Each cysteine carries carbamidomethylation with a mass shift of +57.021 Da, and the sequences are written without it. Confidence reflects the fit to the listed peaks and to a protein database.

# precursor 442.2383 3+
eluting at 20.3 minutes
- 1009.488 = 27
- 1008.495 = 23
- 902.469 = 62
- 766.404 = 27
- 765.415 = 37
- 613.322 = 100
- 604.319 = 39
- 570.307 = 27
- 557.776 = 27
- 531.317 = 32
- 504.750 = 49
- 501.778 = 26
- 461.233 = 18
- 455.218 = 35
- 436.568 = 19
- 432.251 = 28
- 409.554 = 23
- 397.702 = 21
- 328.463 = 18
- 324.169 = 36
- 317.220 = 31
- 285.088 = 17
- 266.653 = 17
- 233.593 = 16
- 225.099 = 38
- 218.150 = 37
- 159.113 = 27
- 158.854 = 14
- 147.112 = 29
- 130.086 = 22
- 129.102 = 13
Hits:
- VSHVHSFVDVAK, 99%
Molecular formula: C60H93N17O17; Monoisotopic mass: 1323.6935 Da; Mass error: -0.3 ppm; Protein match: Phosphomannomutase/phosphoglucomutase (algC, A0A0D8FVV0); Species: Ferrimicrobium acidiphilum; Precursor neutral mass: 1323.693 Da; Cleavage: one end was not made by the enzyme; Residues the ladder does not order: S2-H3, S6-F7
Interpreted peaks:
y1-H2O+ 129.102
y1-NH3+ 130.086
y1+ 147.112
y3++ 159.113
y2+ 218.150
int(SH) 225.099
y3+ 317.220
b3+ 324.169
b7++ 397.702
y4+ 432.251
parent-NH3+++ 436.568
b9++ 504.750
y5+ 531.317
y11-H2O++ 604.319
y11++ 613.322
y7+ 765.415
y8+ 902.469
b9+ 1008.495

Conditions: Sample source (organism): Ferrimicrobium acidiphilum DSM 19497. Cells lysed in 1% SDS with sonication, reduced with TCEP, alkylated with iodoacetamide, chloroform-methanol precipitated, trypsin digested, SepPak cleaned, basic reverse phase fractionated into 12 fractions; nano C18 LC on Orbitrap Fusion, DDA HCD. Experimental condition: strain: DSM 19497; material: cells. Protease used: trypsin. Acquisition details: instrument Orbitrap Fusion, fragmentation HCD.